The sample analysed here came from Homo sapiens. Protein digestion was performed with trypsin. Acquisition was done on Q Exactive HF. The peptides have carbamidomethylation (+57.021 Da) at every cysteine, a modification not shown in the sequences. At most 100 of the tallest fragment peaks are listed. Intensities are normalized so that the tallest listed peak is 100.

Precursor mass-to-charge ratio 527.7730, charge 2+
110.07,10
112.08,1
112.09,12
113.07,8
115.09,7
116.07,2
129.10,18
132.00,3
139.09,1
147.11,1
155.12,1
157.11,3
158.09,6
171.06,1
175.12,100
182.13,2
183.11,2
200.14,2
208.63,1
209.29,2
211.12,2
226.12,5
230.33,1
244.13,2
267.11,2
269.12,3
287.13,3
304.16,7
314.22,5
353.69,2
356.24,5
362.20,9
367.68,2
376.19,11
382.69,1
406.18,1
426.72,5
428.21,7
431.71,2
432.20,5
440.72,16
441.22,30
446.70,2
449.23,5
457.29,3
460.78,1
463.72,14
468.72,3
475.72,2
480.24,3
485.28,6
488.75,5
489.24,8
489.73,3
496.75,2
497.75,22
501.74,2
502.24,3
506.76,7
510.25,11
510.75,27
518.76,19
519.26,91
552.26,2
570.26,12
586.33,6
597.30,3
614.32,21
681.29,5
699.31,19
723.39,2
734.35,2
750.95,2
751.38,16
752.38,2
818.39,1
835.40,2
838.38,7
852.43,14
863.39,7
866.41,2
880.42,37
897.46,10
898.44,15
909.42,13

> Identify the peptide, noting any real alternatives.
KAREEHER
Assignment confidence: 99%
Other candidates: n/a

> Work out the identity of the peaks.
mz,ion
175.12,y1
519.26,parent-NH3^2
880.42,b7
441.22,y3
614.32,b5
518.76,parent-H2O^2
699.31,y5
751.38,b6
440.72,b7^2
852.43,a7
463.72,y7^2
909.42,y7-NH3
112.09,immonium R-NH3
570.26,y4
376.19,b6^2
110.07,immonium H
838.38,y6-NH3
428.21,y6^2
863.39,b7-NH3
304.16,y2
485.28,b4
586.33,a5
158.09,y1-NH3
681.29,y5-H2O
356.24,b3
432.20,b7-NH3^2
597.30,b5-NH3
157.11,y1-H2O
457.29,a4
287.13,y2-NH3
734.35,b6-NH3
552.26,y4-H2O
367.68,b6-NH3^2
182.13,b2-H2O
267.11,internal EH
431.71,b7-H2O^2
200.14,b2
183.11,b2-NH3

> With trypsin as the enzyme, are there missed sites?
2 missed: after K1 and R3.

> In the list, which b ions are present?
b2, b3, b4, b5, b6 and b7.

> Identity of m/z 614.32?
Peak at m/z 614.32, assigned b5: the first 5 residues (KAREE), charge 1+.

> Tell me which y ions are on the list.
y1, y2, y3, y4, y5, y6 and y7.